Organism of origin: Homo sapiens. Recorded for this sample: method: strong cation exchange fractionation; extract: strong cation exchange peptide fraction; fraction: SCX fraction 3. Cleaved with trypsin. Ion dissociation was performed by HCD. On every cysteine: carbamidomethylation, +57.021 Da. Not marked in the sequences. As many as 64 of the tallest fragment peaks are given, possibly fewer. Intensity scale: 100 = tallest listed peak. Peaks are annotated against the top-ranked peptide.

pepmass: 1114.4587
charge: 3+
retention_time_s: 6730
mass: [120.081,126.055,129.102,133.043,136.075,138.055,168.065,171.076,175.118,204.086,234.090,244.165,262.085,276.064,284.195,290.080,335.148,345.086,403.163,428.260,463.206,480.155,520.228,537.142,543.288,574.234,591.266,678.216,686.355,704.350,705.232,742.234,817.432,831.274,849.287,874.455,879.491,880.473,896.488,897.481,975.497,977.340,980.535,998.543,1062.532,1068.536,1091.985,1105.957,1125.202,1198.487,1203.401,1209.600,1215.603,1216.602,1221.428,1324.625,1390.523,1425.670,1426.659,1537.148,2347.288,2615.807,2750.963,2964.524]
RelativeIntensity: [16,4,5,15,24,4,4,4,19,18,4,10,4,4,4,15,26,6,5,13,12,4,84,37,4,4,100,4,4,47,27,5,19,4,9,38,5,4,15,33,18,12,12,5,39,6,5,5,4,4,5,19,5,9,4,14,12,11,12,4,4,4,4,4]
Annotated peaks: 120.081 (imm F), 133.043 (a1), 136.075 (imm Y), 175.118 (y1), 234.090 (a2), 262.085 (b2), 276.064 (int(CD)), 284.195 (int(GLI)), 335.148 (y2), 463.206 (y3), 520.228 (y4), 537.142 (b4), 574.234 (y5-NH3), 591.266 (y5), 704.350 (y6), 705.232 (b6), 817.432 (y7), 831.274 (b8-H2O), 849.287 (b8), 874.455 (y8), 975.497 (y9), 977.340 (b9), 1062.532 (y10), 1203.401 (b11-NH3), 1209.600 (y11), 1324.625 (y12), 1390.523 (b13), 1425.670 (y13)
Sequence: CTCDPAGSQNEGICDSYTDFSTGLIAGQCR as its M+1 isotope [90%]
PTMs: only the fixed ones
Chemical formula: C133H206N40O53S4
Calculated monoisotopic mass: 3339.3537 Da
Intensity explained: 71%
Source protein: Laminin subunit beta-1 (LAMB1, P07942)
Position in protein: 398-427
Protein's organism: Homo sapiens
Order not fixed by the main ion series: C1-T2, C3-D4, P5-A6, G7-S8, N10-I13, C14-Y17